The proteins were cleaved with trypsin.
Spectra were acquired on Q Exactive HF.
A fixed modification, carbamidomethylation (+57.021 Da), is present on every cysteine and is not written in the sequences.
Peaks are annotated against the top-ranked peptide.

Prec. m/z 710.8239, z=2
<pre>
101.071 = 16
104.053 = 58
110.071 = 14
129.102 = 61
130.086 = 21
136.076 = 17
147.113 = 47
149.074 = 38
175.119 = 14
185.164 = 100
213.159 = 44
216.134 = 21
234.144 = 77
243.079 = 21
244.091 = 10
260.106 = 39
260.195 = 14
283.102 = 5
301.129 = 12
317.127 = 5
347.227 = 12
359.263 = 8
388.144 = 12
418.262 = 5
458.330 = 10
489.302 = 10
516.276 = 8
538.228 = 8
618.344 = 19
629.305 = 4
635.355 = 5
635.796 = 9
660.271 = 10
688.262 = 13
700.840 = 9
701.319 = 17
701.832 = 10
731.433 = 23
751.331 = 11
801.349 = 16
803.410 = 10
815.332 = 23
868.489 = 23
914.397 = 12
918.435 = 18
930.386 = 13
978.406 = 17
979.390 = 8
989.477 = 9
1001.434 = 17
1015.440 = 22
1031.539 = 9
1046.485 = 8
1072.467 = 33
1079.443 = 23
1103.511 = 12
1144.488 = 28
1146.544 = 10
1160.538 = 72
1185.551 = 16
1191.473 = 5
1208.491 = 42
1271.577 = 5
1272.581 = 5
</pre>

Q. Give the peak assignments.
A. y1 175.119 | y4 538.228 | y6 815.332 | y7 978.406 | y8 1079.443 | y9 1208.491 | b2 213.159 | y6-CH4SO 751.331 | y7-CH4SO 914.397 | y8-CH4SO 1015.440 | y9-CH4SO 1144.488 | a2 185.164 | imm. M 104.053 | imm. Y 136.076

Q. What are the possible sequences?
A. VIETYNYM(+15.99)SER (fairly high, 95%)
Probable second peptide in the scan: MQGGGADDDDVVIK, charge 2, m/z 710.32; its peaks: y1 147.113 | b2 260.106 | y2 260.195 | b3 317.127 | y3 359.263 | y4 458.330 | y7 803.410 | y8 918.435 | y9 989.477 | y12 1160.538